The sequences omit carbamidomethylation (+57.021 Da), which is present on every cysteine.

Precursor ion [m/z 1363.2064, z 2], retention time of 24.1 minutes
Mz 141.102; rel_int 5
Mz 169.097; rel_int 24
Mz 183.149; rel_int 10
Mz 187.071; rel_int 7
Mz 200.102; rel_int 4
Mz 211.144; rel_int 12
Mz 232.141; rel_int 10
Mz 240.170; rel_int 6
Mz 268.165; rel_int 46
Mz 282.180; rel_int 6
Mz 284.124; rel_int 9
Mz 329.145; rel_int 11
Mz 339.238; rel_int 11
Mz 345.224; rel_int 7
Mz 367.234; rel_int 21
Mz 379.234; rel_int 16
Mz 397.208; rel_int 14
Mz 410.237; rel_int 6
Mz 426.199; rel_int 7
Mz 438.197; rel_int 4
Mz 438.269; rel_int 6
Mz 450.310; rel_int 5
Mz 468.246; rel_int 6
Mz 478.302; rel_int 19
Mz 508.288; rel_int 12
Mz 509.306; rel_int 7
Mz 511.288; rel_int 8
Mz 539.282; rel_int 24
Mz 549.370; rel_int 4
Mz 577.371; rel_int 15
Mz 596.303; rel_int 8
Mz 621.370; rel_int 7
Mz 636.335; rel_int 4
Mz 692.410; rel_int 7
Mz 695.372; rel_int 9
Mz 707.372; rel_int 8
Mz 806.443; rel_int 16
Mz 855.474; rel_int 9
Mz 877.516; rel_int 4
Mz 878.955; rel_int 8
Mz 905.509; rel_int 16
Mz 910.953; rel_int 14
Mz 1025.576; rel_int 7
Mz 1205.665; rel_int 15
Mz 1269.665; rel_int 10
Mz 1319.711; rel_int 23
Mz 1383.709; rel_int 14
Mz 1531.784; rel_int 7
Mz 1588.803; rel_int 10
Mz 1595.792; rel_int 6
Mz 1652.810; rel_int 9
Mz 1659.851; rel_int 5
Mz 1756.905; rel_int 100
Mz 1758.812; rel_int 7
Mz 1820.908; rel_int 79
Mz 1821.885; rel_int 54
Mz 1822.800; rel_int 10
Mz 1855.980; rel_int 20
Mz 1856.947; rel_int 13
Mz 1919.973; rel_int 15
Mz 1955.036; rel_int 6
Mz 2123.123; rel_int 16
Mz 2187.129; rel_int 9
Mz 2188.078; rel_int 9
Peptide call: AAGEPLPAVVPAGPDNPM[Oxidation]GLYALYIGR
Match confidence: very high
Modifications: oxidation on M18
Monoisotopic mass: 2724.3945 Da
Matched intensity: 76%
Source protein: Probable L,D-transpeptidase YbiS (ybiS, P0AAY0)
Organism: Escherichia coli
Order not shown by the fragments: A1-G3, P11-A12, P14-D15, P17-M18, G19-L20, G26-R27
Assignments: 1756.905 (y17-CH4SO) | 1820.908 (y17) | 268.165 (int(PAV)) | 539.282 (b6) | 1319.711 (y12-CH4SO) | 367.234 (int(PAVV)) | 1855.980 (y18-CH4SO) | 478.302 (int(PLPAV)) | 379.234 (int(PLPA)) | 2123.123 (y21-CH4SO) | 806.443 (b9) | 905.509 (b10) | 577.371 (int(PLPAVV)) | 1919.973 (y18) | 1205.665 (y11-CH4SO) | 910.953 (y17^2+) | 1383.709 (y12) | 397.208 (int(GEPL)) | 508.288 (y4) | 329.145 (b4) | 1269.665 (y11) | 1588.803 (y15-CH4SO) | 232.141 (y2) | 2187.129 (y21) | 1652.810 (y15) | 855.474 (y7) | 284.124 (int(GEP)) | 707.372 (b8) | 511.288 (a6) | 878.955 (y17-CH4SO^2+) | 692.410 (y6) | 1531.784 (y14-CH4SO) | 1025.576 (y9) | 426.199 (b5) | 621.370 (y5) | 345.224 (y3) | 1595.792 (y14) | 282.180 (int(LPA)) | 1955.036 (y19-CH4SO) | 1659.851 (y16-CH4SO) | 636.335 (b7) | 200.102 (b3) | 438.197 (int(PAGPD)) | 877.516 (a10)

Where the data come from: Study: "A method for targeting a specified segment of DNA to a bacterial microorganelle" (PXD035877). This sample is of Escherichia coli origin. Conditions of this sample: strain: JW0336 (Keio collection, lacI deletion); material: affinity-purified Pdu microcompartments; treatment: L-arabinose induction; dose: 0.4% L-arabinose; time: 1 h induction; medium: M9 minimal medium with 0.2% glucose; extract: SDS-PAGE gel band tryptic digest; method: nanoLC C18, solariX XR FT-ICR, HCD MS/MS. The protein sample was treated with trypsin for digestion. Fragmentation: HCD.